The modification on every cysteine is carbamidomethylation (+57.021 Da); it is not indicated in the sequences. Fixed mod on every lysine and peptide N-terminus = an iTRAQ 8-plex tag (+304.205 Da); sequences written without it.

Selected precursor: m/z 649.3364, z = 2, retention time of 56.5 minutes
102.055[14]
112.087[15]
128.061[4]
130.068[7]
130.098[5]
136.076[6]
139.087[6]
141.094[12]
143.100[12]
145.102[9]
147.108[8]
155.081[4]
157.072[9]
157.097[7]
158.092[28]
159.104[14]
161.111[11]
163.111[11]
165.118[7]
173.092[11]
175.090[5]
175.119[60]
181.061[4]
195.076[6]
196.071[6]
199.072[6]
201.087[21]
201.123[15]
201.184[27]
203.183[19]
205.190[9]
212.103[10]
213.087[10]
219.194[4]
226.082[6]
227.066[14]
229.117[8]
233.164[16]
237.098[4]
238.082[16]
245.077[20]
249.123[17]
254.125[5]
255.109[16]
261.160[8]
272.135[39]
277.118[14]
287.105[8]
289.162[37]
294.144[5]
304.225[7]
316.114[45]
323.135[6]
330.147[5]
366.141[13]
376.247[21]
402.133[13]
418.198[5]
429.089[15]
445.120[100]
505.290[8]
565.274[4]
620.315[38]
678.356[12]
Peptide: AEDLFENR, confident
PTMs: only the fixed ones | Molecular formula: C49[13C]7H88N15[15N]O19 | Calculated mass: 1296.6617 Da | Precursor mass error: -2.6 ppm | Bond coverage: 7 of 7 | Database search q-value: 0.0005 | Neutral mass: 1296.658 Da | Residues the ladder does not order: none
Assigned peaks: 102.055 imm. E; 112.087 imm. R-NH3; 158.092 y1-NH3; 175.119 y1; 272.135 y2-NH3; 289.162 y2; 376.247 b1; 418.198 y3; 505.290 b2; 565.274 y4; 620.315 b3; 678.356 y5

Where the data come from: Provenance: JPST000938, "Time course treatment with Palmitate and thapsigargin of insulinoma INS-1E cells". Source organism: Rattus rattus. Sample conditions: material: INS-1E insulinoma cells; strain: INS-1E. Proteins were proteolysed with trypsin. Peptides were fragmented with HCD and the spectra were recorded on LTQ Orbitrap Velos.